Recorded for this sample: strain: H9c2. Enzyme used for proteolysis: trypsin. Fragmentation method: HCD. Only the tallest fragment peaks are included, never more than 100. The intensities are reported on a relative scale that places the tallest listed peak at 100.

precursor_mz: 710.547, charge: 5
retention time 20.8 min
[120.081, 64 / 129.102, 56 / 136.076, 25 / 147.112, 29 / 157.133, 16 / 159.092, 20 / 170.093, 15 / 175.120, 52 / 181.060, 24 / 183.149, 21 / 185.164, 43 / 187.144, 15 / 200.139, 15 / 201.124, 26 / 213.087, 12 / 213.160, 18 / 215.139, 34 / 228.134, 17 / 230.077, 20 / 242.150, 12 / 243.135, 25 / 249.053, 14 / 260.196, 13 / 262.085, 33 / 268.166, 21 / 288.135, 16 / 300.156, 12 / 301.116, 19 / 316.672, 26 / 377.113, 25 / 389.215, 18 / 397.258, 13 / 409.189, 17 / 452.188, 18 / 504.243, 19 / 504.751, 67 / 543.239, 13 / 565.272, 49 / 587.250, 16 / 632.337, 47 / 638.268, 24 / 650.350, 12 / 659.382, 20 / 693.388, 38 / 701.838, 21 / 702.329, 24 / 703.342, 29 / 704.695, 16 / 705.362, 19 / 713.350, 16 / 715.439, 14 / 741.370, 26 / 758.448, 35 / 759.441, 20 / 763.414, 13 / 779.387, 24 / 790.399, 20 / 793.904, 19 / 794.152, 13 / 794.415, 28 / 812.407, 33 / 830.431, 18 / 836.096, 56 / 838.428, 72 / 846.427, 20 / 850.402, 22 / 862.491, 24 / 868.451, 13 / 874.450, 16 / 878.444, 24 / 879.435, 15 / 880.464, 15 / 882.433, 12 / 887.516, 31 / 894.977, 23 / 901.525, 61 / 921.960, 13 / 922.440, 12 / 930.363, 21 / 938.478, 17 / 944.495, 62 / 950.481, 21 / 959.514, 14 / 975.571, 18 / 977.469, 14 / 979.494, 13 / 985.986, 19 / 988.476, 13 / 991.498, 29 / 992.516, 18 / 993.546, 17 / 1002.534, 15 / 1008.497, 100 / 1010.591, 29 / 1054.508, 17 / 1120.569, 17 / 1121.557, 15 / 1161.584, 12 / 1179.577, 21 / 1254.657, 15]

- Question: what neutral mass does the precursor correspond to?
  3547.699 Da, which is the difference m/z − 1.00728 multiplied by 5.

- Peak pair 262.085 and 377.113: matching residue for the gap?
  A residue mass of 115.027, that of aspartate (D), matches the observed gap of 115.028.

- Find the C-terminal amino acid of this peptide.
  The residue is arginine (R).

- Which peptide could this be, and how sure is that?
  NM[Oxidation]DPLNDNIATLLHQSSDKFVSELW[Dioxidation]KDVDR
Est. probability: 90%

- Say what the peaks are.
  120.081 immonium F; 159.092 immonium W; 175.120 y1; 262.085 b2; 316.672 y5(2+); 377.113 b3; 389.215 y3; 504.243 y4; 587.250 b5; 632.337 y5; 703.342 y17(3+); 713.350 y11(2+); 812.407 y20(3+); 836.096 y21(3+); 850.402 y6; 878.444 y14(2+); 921.960 y15(2+); 930.363 b8; 977.469 y16-NH3(2+); 985.986 y16(2+); 1054.508 y17(2+); 1179.577 y9

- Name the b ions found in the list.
  b2, b3, b5 and b8.

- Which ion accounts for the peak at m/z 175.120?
  The peak at m/z 175.120 is the ion y1, which here means the last residue (R), charge 1+.

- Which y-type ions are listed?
  y1, y3, y4, y5, y6, y9, y11, y14, y15, y16, y17, y20 and y21.